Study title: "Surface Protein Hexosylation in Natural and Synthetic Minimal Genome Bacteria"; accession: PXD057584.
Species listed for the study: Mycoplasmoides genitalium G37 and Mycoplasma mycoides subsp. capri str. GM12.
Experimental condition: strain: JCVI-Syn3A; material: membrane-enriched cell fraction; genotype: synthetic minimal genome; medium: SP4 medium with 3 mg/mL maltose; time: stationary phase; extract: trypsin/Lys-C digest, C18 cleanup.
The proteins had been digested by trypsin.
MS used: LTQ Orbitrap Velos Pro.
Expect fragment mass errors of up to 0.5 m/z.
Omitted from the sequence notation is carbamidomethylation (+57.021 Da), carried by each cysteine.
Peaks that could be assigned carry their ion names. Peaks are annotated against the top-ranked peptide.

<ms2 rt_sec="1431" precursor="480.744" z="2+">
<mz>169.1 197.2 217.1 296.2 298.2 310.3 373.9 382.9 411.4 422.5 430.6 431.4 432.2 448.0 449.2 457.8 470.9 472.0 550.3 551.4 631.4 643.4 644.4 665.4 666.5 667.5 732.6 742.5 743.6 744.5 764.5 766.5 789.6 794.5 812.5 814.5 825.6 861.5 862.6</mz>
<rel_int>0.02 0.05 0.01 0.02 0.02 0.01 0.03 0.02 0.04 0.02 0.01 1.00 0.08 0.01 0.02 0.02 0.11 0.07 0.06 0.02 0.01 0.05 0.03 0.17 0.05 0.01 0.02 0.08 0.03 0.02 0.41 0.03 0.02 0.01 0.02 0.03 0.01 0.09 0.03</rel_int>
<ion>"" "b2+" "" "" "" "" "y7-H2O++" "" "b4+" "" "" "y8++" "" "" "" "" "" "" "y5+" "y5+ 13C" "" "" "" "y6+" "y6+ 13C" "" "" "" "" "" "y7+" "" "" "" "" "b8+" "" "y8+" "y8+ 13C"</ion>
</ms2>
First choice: VPVDTACAK, 0.99
Formula: C40H69N11O14S; Calculated monoisotopic mass: 959.4746 Da; Cleavages seen: 5 of 8; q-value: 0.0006